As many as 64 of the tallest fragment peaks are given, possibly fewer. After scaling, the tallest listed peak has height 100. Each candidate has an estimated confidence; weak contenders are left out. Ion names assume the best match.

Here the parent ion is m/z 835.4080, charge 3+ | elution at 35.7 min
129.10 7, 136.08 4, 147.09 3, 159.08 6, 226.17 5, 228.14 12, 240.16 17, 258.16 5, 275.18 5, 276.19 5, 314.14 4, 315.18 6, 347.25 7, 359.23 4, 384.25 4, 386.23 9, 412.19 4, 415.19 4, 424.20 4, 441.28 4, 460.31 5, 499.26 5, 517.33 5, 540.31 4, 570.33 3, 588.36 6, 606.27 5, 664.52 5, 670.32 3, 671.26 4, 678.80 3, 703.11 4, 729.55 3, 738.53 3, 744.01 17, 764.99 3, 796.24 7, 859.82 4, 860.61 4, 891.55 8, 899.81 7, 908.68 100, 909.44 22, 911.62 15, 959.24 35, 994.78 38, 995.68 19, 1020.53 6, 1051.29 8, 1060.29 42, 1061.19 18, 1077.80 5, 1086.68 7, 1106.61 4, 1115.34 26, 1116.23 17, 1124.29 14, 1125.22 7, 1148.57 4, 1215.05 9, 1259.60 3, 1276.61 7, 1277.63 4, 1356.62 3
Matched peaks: 147.09 y1+, 276.19 y2+, 347.25 y3+, 460.31 y4+, 359.23 y6++, 891.55 y8+, 1020.53 y9+, 1148.57 y10+, 1276.61 y11+, 703.11 y12++, 908.68 y16++, 994.78 y18++, 1060.29 y19++, 1124.29 y20++, 386.23 b4+, 517.33 b5+, 1356.62 b13+, 678.80 b13++, 129.10 y1-H2O+, 240.16 b3-H2O+, 499.26 b5-H2O+, 671.26 b7-H2O+, 959.24 y17++ or b18++, 1115.34 b21++ or y20-H2O++, 1277.63 y11+ isotope
Proposed sequence: ASVQMATPGAWKQQESSEQLAEK - 0.99
Monoisotopic mass: 2503.2013 Da | Matched intensity: 57% | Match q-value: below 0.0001 | Protein: Supervillin (Svil, Q8K4L3) | Protein positions: 1030-1052 | Precursor neutral mass: 2503.202 Da | Order not shown by the fragments: A1-V3, A6-T7, P8-W11, E18-Q19

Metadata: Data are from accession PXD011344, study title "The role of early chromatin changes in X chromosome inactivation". Source species: Mus musculus. Experimental condition: strain: TX1072 female embryonic stem cell line or derived clone; material: embryonic stem cell nuclear extract; extract: anti-FLAG immunoprecipitation, on-bead digest. The peptides result from digestion with trypsin. How were the spectra acquired? On Orbitrap Fusion, using HCD. Fragment masses are of low resolution, good to about 0.5 m/z.